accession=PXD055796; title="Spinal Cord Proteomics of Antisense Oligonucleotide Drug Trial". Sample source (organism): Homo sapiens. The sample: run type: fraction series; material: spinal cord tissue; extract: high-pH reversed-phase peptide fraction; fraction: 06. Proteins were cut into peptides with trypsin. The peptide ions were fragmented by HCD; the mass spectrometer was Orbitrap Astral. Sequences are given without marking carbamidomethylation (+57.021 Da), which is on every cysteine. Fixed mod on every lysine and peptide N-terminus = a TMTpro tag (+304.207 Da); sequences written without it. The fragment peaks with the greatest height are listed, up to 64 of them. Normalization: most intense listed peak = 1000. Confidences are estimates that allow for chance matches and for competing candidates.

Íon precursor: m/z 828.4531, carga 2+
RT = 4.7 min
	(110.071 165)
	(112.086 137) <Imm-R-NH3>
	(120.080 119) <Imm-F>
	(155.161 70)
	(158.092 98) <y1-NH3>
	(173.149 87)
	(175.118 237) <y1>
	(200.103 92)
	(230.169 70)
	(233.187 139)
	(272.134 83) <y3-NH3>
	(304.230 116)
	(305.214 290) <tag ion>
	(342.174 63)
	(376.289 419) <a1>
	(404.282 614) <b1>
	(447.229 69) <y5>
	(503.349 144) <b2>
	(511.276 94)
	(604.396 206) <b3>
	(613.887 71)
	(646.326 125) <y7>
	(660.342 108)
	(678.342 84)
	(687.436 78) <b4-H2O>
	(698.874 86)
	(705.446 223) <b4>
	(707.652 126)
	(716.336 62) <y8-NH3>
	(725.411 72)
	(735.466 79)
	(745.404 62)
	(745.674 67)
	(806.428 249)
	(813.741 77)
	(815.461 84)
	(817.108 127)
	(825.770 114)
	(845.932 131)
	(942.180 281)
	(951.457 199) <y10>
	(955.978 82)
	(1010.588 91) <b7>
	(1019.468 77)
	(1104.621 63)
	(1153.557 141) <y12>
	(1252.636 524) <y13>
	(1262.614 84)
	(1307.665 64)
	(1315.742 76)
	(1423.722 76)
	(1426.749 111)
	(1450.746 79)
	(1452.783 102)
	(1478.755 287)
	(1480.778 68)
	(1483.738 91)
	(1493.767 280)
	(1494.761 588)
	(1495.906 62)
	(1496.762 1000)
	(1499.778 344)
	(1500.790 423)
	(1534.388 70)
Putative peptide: VVTTFASAQGTGGR, 99%
Modifications: only the fixed ones | Molecular formula: C65[13C]7H119N19[15N]2O23 | Share of listed intensity explained: 36% | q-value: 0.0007 | Species: Homo sapiens | Order not shown by the fragments: F5-S7, A8-Q9, G10-G13